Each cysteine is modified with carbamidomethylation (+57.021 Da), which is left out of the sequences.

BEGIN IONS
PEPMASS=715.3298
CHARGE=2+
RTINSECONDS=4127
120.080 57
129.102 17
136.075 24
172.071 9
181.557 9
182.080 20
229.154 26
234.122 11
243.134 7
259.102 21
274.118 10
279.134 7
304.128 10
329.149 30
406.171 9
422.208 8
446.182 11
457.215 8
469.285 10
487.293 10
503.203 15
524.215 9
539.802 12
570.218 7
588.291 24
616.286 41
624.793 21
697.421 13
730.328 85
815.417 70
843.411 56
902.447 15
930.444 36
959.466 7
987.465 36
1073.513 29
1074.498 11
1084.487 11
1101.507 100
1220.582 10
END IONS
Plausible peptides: {"RCEGINISGNFY": "99%"}
Molecular formula: C61H92N18O20S | Precursor mass error: -0.4 ppm | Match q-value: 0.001 | Source protein: Large ribosomal subunit protein uL13 (RPL13A, P40429) | Protein positions: 37-48 | Taxon: Homo sapiens | Cleavage: one end was not made by the enzyme | Residues whose order the peaks leave open: R1-E3
Interpreted peaks:
| m/z | ion |
|---|---|
| 182.080 | y1 +Y |
| 329.149 | y2 +F |
| 446.182 | b3 +RCE |
| 503.203 | b4 +G |
| 616.286 | b5 +I |
| 730.328 | b6 +N |
| 843.411 | b7 +I |
| 422.208 | b7++ |
| 930.444 | b8 +S |
| 987.465 | b9 +G |
| 1101.507 | b10 +N |
| 624.793 | b11++ +F |
| 570.218 | y5-NH3 |
| 457.215 | b8-NH3++ |
| 1084.487 | b10-NH3 |
| 588.291 | a5 |
| 815.417 | a7 |
| 902.447 | a8 |
| 959.466 | a9 |
| 1073.513 | a10 |
| 172.071 | internal-GN |
| 259.102 | internal-SGN |
| 406.171 | internal-SGNF |
| 120.080 | immonium F |
| 136.075 | immonium Y |

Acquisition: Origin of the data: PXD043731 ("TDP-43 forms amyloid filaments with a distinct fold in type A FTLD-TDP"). The sample under study is from Homo sapiens. The digest was prepared with chymotrypsin. Which instrument and fragmentation? Orbitrap Eclipse and HCD.